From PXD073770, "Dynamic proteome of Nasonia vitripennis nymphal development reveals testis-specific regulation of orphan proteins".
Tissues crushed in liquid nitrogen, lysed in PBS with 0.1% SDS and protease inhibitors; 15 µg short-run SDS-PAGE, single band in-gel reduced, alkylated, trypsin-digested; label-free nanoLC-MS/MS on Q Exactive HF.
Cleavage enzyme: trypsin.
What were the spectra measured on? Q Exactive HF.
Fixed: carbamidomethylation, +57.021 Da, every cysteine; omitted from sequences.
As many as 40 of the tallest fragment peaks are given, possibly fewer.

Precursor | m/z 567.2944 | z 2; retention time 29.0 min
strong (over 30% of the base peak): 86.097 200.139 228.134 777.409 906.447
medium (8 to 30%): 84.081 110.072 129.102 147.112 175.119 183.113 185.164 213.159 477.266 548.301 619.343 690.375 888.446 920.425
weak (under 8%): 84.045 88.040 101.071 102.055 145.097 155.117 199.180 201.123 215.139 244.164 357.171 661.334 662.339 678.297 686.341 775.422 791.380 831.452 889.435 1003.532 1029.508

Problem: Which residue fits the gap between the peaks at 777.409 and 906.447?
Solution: Difference 129.038, in line with glutamate (E) (residue mass 129.043).

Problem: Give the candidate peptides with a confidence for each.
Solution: NIESAAASAATK, 0.99

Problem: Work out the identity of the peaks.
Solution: 84.045 [immonium E-H2O], 84.081 [immonium K-NH3], 86.097 [immonium L/I], 102.055 [immonium E], 129.102 [y1-H2O], 147.112 [y1], 200.139 [a2], 228.134 [b2], 357.171 [b3], 477.266 [y5], 548.301 [y6], 619.343 [y7], 690.375 [y8], 777.409 [y9], 888.446 [y10-H2O], 889.435 [y10-NH3], 906.447 [y10]